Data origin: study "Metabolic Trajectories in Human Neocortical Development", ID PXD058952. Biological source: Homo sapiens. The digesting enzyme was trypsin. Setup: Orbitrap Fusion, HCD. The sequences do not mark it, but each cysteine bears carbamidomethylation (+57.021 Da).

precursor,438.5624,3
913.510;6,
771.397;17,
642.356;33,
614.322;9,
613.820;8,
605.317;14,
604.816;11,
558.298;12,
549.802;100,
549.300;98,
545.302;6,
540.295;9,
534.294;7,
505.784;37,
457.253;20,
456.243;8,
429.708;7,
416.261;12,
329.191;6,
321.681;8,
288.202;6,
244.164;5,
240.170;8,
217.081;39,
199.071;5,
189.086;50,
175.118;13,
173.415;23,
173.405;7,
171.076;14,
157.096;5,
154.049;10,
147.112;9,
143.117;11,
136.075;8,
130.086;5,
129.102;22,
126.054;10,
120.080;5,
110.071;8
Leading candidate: SESPK(me)EPEQLR
Conf.: 90%
Other possibilities: -
Elemental formula: C55H92N16O21; Theoretical neutral mass: 1312.6623 Da; Precursor mass error: +2.3 ppm; Share of listed intensity explained: 75%; Order not fixed by the main ion series: none
Peak labels: 175.118 y1; 189.086 a2; 199.071 b2-18; 217.081 b2; 240.170 internal-PK(me); 288.202 y2; 321.681 y5^2; 416.261 y3; 456.243 internal-ESPK(me); 457.253 y7^2; 505.784 y8^2; 540.295 y9-18^2; 545.302 y4; 549.300 y9^2; 549.802 y9^2+i; 604.816 y10-18^2; 605.317 y10-18^2+i; 613.820 y10^2; 614.322 y10^2+i; 642.356 y5; 771.397 y6; 913.510 y7